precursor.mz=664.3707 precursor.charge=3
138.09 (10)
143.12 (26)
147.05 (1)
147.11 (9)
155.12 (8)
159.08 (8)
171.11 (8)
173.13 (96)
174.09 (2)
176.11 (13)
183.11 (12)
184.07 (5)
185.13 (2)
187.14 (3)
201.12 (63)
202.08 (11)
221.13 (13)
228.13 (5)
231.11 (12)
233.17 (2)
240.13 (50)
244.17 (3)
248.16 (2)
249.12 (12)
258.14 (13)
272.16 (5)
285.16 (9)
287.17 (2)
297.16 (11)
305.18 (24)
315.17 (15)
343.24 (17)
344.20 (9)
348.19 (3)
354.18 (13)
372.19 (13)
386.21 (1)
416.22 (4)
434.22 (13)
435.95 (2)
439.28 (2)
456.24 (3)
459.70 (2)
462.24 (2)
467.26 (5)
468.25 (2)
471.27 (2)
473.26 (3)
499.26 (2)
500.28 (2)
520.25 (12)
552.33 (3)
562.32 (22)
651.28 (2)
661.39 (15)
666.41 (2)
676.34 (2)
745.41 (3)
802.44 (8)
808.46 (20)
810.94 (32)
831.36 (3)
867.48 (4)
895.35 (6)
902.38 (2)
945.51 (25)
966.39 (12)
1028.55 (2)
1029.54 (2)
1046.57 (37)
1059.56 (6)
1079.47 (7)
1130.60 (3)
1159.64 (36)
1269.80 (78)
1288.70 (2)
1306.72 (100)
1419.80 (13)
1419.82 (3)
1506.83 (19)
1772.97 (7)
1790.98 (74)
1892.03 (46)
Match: VTGINSIFLTHFVKEGTK
ID confidence: almost certain
Other possibilities: n/a
Modified residues: none
Chemical formula: C92H147N23O26
Mass error: +0.8 ppm
Cleavages seen: 17 of 17
From protein: Glutamate-1-semialdehyde 2,1-aminomutase (hemL1, A0A060HG29)
Protein's organism: Nitrososphaera viennensis
Measured neutral mass: 1990.090 Da
Stretches of unproven order: none
Peaks accounted for: {"y1": 147.11, "y2": 248.16, "y3": 305.18, "y4": 434.22, "y5": 562.32, "y6": 661.39, "y7": 808.46, "y8": 945.51, "y8^2+": 473.26, "y9": 1046.57, "y10": 1159.64, "y11": 1306.72, "y12": 1419.80, "y13": 1506.83, "y14^2+": 810.94, "y15^2+": 867.48, "y16": 1790.98, "y17": 1892.03, "b2": 201.12, "b3": 258.14, "y3-H2O": 287.17, "y4-H2O": 416.22, "y9-H2O": 1028.55, "y9-NH3": 1029.54, "y11-H2O": 1288.70, "y13-NH3^2+": 745.41, "y14-NH3^2+": 802.44, "y16-H2O": 1772.97, "b2-H2O": 183.11, "b3-H2O": 240.13, "b5-H2O": 467.26, "b5-NH3": 468.25, "a2": 173.13, "int. GI-CO": 143.12, "int. TG": 159.08, "int. GI": 171.11, "int. NS-CO": 174.09, "int. NS-H2O": 184.07, "int. NS": 202.08, "int. IN": 228.13, "int. TGI": 272.16, "int. GIN": 285.16, "int. INS-H2O": 297.16, "int. INS": 315.17, "int. SIF": 348.19, "int. GINS": 372.19, "int. TGIN": 386.21, "int. NSIF": 462.24, "int. FLTH": 499.26}

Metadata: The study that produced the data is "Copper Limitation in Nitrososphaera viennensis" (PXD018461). The origin of the sample is Nitrososphaera viennensis EN76. Experimental condition: strain: EN76; material: cells; treatment: copper limitation (TETA chelator); time: 13 days; extract: TRIzol protein extract. Digestion enzyme: trypsin. Data were collected on Q Exactive Plus. Note that fragments of known charge are reported as if singly charged.